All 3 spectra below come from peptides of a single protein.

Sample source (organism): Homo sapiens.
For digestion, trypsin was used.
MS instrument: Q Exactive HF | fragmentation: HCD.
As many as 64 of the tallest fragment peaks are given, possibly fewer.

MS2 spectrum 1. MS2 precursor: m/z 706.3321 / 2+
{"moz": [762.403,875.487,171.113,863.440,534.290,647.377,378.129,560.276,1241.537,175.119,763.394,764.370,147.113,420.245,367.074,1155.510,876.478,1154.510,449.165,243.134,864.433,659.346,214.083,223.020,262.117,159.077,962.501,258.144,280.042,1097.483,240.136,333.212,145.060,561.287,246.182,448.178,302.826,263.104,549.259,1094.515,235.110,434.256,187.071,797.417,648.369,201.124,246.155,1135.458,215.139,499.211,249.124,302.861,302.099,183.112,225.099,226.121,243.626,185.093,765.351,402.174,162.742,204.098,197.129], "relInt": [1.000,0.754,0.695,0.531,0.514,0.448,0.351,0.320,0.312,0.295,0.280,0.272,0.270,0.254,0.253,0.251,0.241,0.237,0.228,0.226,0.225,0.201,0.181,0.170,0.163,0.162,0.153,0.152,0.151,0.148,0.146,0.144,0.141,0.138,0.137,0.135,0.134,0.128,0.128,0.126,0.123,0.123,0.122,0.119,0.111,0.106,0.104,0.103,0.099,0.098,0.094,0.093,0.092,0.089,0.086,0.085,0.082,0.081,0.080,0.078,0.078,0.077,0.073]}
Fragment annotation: 147.113 y1, 246.182 y2, 333.212 y3, 420.245 y4, 534.290 y5, 647.377 y6, 762.403 y7, 875.487 y8, 1097.483 y9, 549.259 y9^2, 1154.510 y10, 1241.537 y11, 171.113 b2, 258.144 b3, 240.136 b3-H2O, 145.060 int(SG), 159.077 int(AS), 280.042 int(GC[+119.0041]), 367.074 int(SGC[+119.0041]), 1155.510 y10+i
Top hit: VASGC[+119.0041]LDINSSVK
Chance of being right: 90%

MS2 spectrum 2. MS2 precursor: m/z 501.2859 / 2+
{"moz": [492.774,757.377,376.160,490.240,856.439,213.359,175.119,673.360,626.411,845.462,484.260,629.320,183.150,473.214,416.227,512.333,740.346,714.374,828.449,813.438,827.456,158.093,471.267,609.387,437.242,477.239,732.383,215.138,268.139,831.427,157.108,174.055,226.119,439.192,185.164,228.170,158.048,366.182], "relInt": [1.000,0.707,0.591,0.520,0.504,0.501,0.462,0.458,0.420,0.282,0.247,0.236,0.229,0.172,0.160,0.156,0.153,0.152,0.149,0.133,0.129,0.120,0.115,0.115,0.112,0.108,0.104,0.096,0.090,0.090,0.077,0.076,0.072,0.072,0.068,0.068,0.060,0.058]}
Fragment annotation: 175.119 y1, 490.240 y3, 437.242 y6^2, 228.170 b2, 512.333 b4, 609.387 b5, 827.456 b6, 157.108 y1-H2O, 158.093 y1-NH3, 376.160 y2-NH3, 473.214 y3-NH3, 629.320 y4-NH3, 757.377 y5-NH3, 856.439 y6-NH3, 492.774 p-NH3^2
Top hit: KVQRPW[+31.9898]R
Chance of being right: 90%

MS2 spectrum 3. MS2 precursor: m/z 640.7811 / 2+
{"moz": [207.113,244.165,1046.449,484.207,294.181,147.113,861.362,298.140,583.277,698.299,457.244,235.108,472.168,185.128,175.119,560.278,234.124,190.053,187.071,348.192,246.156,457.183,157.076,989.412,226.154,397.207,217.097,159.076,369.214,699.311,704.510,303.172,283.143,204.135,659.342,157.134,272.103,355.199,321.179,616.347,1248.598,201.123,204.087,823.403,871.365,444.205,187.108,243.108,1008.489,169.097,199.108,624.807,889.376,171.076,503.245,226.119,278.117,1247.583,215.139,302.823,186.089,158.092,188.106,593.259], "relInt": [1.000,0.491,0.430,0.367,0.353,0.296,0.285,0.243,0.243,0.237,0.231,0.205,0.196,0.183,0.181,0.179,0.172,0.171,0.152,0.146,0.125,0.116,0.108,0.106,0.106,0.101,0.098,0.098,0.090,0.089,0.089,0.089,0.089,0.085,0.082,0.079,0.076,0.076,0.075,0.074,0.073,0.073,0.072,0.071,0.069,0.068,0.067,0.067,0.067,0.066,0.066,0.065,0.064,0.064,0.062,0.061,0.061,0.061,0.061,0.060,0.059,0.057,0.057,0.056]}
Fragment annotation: 147.113 y1, 321.179 y3, 484.207 y4, 583.277 y5, 698.299 y6, 861.362 y7, 989.412 y9, 1046.449 y10, 235.108 b2, 303.172 y3-H2O, 217.097 b2-H2O, 207.113 a2, 186.089 int(GGA)
Top hit: AYGGAYDVM[+31.9898]SSK
Chance of being right: 90%

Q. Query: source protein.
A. Propionyl-CoA carboxylase beta chain, mitochondrial (PCCB, P05166).

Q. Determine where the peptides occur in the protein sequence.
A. VASGCLDINSSVK (361-373), AYGGAYDVMSSK (434-445), KVQRPWR (526-532).

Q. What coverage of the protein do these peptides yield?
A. Residues covered: 32; residues in the protein: 539; coverage: 6%.